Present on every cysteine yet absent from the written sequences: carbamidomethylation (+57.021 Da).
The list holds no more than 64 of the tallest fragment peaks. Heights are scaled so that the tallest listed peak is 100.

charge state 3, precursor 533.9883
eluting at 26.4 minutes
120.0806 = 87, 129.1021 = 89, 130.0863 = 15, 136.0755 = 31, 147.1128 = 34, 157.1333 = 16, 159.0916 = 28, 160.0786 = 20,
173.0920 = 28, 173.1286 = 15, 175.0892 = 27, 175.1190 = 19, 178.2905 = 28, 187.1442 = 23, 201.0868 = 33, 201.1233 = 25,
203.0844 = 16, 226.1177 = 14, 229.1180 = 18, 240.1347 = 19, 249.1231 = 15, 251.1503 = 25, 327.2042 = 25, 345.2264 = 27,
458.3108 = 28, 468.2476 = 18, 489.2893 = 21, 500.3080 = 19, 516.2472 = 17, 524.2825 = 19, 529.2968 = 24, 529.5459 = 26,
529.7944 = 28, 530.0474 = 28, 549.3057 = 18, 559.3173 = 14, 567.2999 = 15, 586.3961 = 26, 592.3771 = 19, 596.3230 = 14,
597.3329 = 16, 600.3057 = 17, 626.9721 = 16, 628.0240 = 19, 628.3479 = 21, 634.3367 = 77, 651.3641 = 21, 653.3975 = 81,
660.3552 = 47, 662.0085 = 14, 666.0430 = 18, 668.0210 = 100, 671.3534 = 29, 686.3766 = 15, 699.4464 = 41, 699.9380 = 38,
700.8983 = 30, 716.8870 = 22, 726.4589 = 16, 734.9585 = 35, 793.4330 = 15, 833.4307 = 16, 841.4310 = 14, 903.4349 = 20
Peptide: MATLKDQLIVNLLK (highly likely, 90%)
PTMs: none
Monoisotopic mass: 1598.9429 Da
Error: +0.1 ppm
Explained intensity: 19%
Protein match: L-lactate dehydrogenase A chain (Ldha, P06151)
Position in protein: 1-14
Taxon: Mus musculus
Neutral mass: 1598.943 Da
Fragment assignments: y1-H2O+ 129.1021; y1-NH3+ 130.0863; y1+ 147.1128; a2+ 175.0892; y3++ 187.1442; b2+ 203.0844; y5+ 586.3961; y10++ 592.3771; y12++ 699.4464; y13++ 734.9585

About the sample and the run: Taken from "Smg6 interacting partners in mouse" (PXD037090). The sample under study is from Mus musculus. Experimental condition: material: chromatoid body from testis; genotype: control (Smg6 floxed, Ngn3-Cre negative); extract: DDX4 immunoprecipitation (chromatoid body isolation). Proteins were digested with trypsin. Instrument: LTQ Orbitrap Elite, HCD.